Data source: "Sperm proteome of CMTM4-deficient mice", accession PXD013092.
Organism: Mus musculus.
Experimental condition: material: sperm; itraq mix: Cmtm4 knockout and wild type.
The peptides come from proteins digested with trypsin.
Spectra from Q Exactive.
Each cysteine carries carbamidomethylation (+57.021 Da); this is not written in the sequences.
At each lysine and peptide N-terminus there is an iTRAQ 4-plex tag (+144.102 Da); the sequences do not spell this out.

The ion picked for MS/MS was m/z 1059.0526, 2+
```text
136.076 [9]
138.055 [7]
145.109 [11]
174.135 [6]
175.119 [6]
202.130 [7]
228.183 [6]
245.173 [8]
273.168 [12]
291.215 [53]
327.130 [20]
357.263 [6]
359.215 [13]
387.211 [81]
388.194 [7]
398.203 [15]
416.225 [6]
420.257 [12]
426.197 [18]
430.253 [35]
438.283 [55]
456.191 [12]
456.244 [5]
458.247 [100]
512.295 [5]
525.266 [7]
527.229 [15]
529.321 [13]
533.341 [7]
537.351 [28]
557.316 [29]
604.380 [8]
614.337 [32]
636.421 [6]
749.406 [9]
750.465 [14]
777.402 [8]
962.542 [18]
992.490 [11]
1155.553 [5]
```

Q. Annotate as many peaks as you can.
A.
mz,ion
291.215,y1
438.283,y2
537.351,y3
636.421,y4
750.465,y5
962.542,y7
202.130,b1
273.168,b2
387.211,b3
458.247,b4
557.316,b5
614.337,b6
777.402,b7
992.490,b9
1155.553,b10
174.135,a1
245.173,a2
359.215,a3
430.253,a4
529.321,a5
749.406,a7
327.130,PDN internal
426.197,PDNV internal
525.266,PDNVV internal
136.076,Y immonium
145.109,tag ion

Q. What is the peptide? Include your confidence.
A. GANAVGYTNYPDNVVFK (prob. 99%)